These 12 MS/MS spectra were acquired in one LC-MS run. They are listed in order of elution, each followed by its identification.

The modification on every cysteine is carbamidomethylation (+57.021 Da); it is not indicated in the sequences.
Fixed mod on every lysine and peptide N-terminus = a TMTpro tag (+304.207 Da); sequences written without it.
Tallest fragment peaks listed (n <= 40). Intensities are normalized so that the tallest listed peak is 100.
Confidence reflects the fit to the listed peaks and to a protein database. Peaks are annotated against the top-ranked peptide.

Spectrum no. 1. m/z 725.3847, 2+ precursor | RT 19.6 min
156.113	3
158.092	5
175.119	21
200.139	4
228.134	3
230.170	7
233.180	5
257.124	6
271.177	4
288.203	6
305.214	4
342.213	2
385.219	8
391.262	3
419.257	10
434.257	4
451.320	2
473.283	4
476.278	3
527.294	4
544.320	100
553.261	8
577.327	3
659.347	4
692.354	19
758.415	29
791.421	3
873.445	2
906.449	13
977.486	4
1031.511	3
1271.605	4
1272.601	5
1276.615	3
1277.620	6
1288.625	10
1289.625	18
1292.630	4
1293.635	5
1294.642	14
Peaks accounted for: y1 175.119, y2 288.203, y4 473.283, y5 544.320, y6 659.347, y7 758.415, y8 873.445, y10 1031.511, b1 419.257, b2 476.278, b3 577.327, b4 692.354, b5 791.421, b6 906.449, b7 977.486, y1-NH3 158.092, y2-NH3 271.177, y3-NH3 385.219, y5-NH3 527.294, a1 391.262, int NL-CO 200.139, int NL 228.134, int AAN 257.124, whole tag 305.214
Suggested sequence: NGTDVDAANLR [almost certain, 99%]
Cleavages seen: 9 of 10
Residues the ladder does not order: A8-N9

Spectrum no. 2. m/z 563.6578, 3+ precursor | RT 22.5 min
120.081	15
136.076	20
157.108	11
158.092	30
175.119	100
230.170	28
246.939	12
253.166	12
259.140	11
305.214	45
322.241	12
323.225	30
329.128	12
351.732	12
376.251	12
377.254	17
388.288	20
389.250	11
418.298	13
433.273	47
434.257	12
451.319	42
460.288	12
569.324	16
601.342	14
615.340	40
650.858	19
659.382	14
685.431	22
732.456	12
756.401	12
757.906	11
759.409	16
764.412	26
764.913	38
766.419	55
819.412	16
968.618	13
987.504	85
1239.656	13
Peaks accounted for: y1 175.119, y3 389.250, y4 460.288, y6 659.382, y7 819.412, y9 987.504, b1 433.273, b3²⁺ 351.732, b8²⁺ 615.340, b9²⁺ 650.858, y1-H2O 157.108, y1-NH3 158.092, y2-NH3 259.140, y11-NH3 1239.656, b3-NH3 685.431, int PAC 329.128, whole tag 305.214
Suggested sequence: QLRPACAQALTR [almost certain, 99%]
Cleavages seen: 7 of 11
Residues the ladder does not order: L2-R3, P4-A5, A7-Q8, L10-T11

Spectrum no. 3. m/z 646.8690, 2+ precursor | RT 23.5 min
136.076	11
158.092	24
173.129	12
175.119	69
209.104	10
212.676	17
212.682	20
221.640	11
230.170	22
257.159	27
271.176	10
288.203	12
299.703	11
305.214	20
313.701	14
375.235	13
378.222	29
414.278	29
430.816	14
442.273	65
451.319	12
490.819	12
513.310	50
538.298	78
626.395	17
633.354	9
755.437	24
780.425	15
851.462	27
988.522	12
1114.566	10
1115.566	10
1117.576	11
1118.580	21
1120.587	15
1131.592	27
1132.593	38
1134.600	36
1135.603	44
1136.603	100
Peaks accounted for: y1 175.119, y2 288.203, y3 375.235, y4 538.298, y6 780.425, y7 851.462, b1 442.273, b2 513.310, b3 626.395, b4 755.437, b4²⁺ 378.222, y1-NH3 158.092, y2-NH3 271.176, a1 414.278, immonium Y 136.076, whole tag 305.214
Suggested sequence: HALEYSLR [almost certain, 99%]
Cleavages seen: 7 of 7
Residues the ladder does not order: none

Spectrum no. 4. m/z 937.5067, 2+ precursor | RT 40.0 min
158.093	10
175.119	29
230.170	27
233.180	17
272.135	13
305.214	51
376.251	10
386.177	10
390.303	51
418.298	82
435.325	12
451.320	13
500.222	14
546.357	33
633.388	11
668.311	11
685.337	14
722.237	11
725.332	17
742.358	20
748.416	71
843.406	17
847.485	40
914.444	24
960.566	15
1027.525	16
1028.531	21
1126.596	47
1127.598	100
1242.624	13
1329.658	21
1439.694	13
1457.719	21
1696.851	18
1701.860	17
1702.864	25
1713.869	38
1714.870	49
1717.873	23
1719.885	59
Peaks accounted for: y1 175.119, y6 685.337, y7 742.358, y8 843.406, y9 914.444, y10 1027.525, y11 1126.596, b1 418.298, b2 546.357, b3 633.388, b4 748.416, b5 847.485, b6 960.566, y1-NH3 158.093, y2-NH3 272.135, y3-NH3 386.177, y4-NH3 500.222, y6-NH3 668.311, y7-NH3 725.332, y14-NH3 1439.694, a1 390.303, whole tag 305.214
Suggested sequence: LQSDVLATGPANNNR [almost certain, 99%]
Cleavages seen: 10 of 14
Residues the ladder does not order: P10-N14

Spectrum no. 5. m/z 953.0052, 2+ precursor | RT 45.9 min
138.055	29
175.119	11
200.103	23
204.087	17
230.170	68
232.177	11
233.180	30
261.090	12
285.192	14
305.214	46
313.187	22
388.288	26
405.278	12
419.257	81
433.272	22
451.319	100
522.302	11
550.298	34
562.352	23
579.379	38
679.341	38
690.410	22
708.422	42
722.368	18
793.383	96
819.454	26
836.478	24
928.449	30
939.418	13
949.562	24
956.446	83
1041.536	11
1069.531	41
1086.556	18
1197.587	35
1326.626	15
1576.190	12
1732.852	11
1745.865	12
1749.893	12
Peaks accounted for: y1 451.319, y2 579.379, y3 708.422, y4 836.478, y5 949.562, b1 419.257, b2 550.298, b3 679.341, b4 793.383, b5 956.446, b6 1069.531, b7 1197.587, b8 1326.626, y2-NH3 562.352, y3-H2O 690.410, y4-NH3 819.454, b5-NH3 939.418, a2 522.302, a5 928.449, a6 1041.536, int ME 261.090, whole tag 305.214
Suggested sequence: NMENYLQEQK [almost certain, 99%]
Cleavages seen: 9 of 9
Residues the ladder does not order: none

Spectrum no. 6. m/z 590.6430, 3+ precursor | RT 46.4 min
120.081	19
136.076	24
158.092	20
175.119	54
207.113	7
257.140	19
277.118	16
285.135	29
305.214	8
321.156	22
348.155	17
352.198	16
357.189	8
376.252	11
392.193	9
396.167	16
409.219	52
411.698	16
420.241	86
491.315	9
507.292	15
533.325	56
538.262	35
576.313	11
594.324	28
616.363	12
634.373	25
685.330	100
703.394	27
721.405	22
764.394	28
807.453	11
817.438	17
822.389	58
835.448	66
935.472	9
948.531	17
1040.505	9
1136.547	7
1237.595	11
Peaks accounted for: y1 175.119, y3 409.219, y4 538.262, y5 685.330, y6 822.389, y6²⁺ 411.698, y7 935.472, y9 1136.547, y10 1237.595, b1 420.241, b2 533.325, b3 634.373, b4 721.405, b5 835.448, b6 948.531, y1-NH3 158.092, y2-NH3 321.156, y3-NH3 392.193, b3-H2O 616.363, b4-H2O 703.394, b5-H2O 817.438, a5 807.453, int HF-CO 257.140, int FE 277.118, int HF 285.135, int FEA 348.155, immonium F 120.081, immonium Y 136.076, whole tag 305.214
Suggested sequence: DITSNIHFEAYR [almost certain, 99%]
Cleavages seen: 10 of 11
Residues the ladder does not order: A10-Y11

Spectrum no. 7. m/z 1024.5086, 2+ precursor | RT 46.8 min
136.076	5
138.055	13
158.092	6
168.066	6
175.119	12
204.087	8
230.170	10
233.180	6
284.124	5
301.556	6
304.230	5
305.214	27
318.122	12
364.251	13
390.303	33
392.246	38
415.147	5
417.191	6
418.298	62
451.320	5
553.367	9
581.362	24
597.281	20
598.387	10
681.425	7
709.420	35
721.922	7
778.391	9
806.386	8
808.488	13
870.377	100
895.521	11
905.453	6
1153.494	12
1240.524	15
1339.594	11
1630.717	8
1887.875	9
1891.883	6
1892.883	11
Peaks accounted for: y1 175.119, y4 597.281, y7 870.377, y10 1153.494, y11 1240.524, y12 1339.594, y14 1630.717, b1 418.298, b2 581.362, b3 709.420, b4 808.488, b5 895.521, y1-NH3 158.092, y2-NH3 318.122, y3-NH3 417.191, a1 390.303, a2 553.367, a3 681.425, int PAD 284.124, immonium Y 136.076, whole tag 305.214
Suggested sequence: LYQVSPADSGEYVCR [almost certain, 99%]
Cleavages seen: 8 of 14
Residues the ladder does not order: P6-D8, S9-E11, Y12-C14

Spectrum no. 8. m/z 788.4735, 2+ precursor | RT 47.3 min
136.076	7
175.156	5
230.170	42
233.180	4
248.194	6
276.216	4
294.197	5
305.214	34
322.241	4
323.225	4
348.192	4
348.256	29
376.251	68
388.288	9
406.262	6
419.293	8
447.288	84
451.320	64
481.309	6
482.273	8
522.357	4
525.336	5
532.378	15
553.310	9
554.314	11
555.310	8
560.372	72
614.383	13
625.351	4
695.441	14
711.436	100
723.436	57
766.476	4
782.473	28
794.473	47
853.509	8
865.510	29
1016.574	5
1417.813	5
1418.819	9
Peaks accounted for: y1 451.320, y2 614.383, y3 711.436, y4 782.473, y5 853.509, y6 1016.574, b1 376.251, b2 447.288, b3 560.372, b4 723.436, b5 794.473, b6 865.510, a1 348.256, a2 419.293, a3 532.378, a4 695.441, a5 766.476, int ALY 348.192, immonium Y 136.076, whole tag 305.214
Suggested sequence: AALYAAPYK [almost certain, 99%]
Cleavages seen: 8 of 8
Residues the ladder does not order: none

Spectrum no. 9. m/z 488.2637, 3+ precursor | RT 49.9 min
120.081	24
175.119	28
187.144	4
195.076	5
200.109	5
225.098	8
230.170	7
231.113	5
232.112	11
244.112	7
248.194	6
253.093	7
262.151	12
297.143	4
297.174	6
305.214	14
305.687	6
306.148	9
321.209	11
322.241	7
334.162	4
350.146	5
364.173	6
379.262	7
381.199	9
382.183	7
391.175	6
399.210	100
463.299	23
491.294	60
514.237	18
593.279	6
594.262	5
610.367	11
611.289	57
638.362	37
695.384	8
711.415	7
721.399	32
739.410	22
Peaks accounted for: y1 175.119, y2 262.151, y3 399.210, y3²⁺ 200.109, y4 514.237, y5 611.289, y5²⁺ 306.148, b1 491.294, b2 638.362, b3 739.410, y3-H2O 381.199, y3-NH3 382.183, y5-H2O 593.279, y5-NH3 594.262, y5-H2O²⁺ 297.143, b3-H2O 721.399, a1 463.299, a2 610.367, a3 711.415, int HS 225.098, int DH 253.093, int PDH 350.146, immonium F 120.081, whole tag 305.214
Suggested sequence: WFTIPDHSR [almost certain, 99%]
Cleavages seen: 8 of 8
Residues the ladder does not order: none

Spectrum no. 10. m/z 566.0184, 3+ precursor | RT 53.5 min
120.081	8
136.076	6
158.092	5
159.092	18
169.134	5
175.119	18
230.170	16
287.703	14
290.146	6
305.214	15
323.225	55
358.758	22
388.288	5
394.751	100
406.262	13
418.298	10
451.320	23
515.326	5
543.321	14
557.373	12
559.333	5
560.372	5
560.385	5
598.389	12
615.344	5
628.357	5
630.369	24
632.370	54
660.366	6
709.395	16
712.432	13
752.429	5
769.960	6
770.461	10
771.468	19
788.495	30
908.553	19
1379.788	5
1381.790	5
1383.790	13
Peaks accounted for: y1 451.320, y2 598.389, y3 712.432, y5 908.553, b1 418.298, b2²⁺ 287.703, b4 788.495, b4²⁺ 394.751, b2-NH3 557.373, b4-NH3 771.468, immonium F 120.081, whole tag 305.214
Suggested sequence: LRVDPVNFK [almost certain, 99%]
Cleavages seen: 6 of 8
Residues the ladder does not order: V3-D4, P5-V6

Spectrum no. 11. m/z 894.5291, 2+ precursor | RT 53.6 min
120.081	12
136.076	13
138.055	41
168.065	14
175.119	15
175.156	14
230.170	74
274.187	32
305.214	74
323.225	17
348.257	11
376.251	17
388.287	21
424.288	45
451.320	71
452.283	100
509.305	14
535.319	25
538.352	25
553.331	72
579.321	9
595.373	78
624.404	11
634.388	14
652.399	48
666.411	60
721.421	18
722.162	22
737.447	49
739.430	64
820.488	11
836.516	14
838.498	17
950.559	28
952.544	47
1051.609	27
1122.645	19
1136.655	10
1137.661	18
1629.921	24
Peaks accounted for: y1 451.320, y2 538.352, y3 595.373, y4 666.411, y5 737.447, y6 836.516, y7 950.559, y9 1136.655, b1 452.283, b2 553.331, b3 652.399, b4 739.430, b5 838.498, b6 952.544, b7 1051.609, b8 1122.645, b2-H2O 535.319, b3-H2O 634.388, b4-H2O 721.421, b5-H2O 820.488, a1 424.288, a3 624.404, immonium F 120.081, whole tag 305.214
Suggested sequence: FTVSVNVAAGSK [almost certain, 99%]
Cleavages seen: 11 of 11
Residues the ladder does not order: none

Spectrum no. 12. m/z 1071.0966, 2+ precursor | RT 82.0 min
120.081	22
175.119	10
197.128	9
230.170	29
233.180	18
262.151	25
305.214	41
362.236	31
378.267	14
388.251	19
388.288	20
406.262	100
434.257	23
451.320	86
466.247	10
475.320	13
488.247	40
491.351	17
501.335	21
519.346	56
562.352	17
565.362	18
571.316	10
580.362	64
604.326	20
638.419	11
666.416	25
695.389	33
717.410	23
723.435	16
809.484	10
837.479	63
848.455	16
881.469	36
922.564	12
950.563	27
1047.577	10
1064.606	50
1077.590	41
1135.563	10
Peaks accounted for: y1 451.320, y2 580.362, y3 695.389, y4 881.469, y6 1077.590, b1 406.262, b2 519.346, b3 666.416, b4 723.435, b5 837.479, b6 950.563, b7 1064.606, y2-H2O 562.352, b2-H2O 501.335, b7-NH3 1047.577, a1 378.267, a2 491.351, a3 638.419, a5 809.484, a6 922.564, int PV 197.128, immonium F 120.081, whole tag 305.214
Suggested sequence: TIFGNLNPVWDEK [almost certain, 99%]
Cleavages seen: 11 of 12
Residues the ladder does not order: P8-V9

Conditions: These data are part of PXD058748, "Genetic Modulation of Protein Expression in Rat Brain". This sample is of Rattus norvegicus origin. The sample: material: whole brain. Digested with trypsin. Instrument and fragmentation method: Orbitrap Fusion, HCD.